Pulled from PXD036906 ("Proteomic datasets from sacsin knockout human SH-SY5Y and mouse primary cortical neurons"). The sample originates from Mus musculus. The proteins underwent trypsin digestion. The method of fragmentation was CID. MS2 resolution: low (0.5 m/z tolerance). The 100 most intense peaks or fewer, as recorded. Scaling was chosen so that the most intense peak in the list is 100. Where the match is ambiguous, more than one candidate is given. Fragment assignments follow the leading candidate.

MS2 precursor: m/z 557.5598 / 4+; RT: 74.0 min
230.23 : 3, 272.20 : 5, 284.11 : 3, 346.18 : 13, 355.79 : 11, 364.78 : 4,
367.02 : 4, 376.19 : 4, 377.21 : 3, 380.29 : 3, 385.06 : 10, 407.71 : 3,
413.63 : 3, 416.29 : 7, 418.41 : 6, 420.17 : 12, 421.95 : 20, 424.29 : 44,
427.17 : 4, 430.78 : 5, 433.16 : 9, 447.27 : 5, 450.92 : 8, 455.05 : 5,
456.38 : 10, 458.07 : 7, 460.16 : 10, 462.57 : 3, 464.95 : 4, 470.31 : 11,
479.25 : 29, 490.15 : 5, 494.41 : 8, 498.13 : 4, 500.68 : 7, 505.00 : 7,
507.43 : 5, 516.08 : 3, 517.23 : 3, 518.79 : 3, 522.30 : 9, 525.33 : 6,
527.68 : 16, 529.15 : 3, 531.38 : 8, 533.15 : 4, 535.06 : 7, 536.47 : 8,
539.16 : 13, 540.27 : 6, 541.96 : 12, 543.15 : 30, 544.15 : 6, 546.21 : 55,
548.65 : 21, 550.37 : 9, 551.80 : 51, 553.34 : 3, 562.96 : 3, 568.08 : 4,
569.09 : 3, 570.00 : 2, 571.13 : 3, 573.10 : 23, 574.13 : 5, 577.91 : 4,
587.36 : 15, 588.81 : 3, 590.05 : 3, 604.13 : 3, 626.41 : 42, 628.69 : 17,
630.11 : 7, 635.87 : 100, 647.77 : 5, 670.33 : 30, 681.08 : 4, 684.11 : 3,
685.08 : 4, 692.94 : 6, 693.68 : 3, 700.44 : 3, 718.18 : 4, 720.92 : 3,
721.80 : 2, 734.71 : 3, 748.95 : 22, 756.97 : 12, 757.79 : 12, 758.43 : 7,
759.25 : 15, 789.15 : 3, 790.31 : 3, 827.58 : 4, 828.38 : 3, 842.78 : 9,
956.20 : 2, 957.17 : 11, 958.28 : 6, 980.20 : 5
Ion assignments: y5 (543.15), y8^2 (551.80), y9^2 (587.36), y10^2 (635.87), y10^3 (424.29), b2 (460.16), b3 (573.10), b5 (759.25), b7 (957.17), b7^2 (479.25), b8^2 (527.68), b12^2 (842.78), y5 M+1 (544.15), b3 M+1 (574.13), b7 M+1 (958.28)
Sequence: [TMT6plex]-VMLGETN[Ammonia-loss]PADSK[TMT6plex]PGTIR
Est. probability: 70%
Precursor neutral mass: 2226.210 Da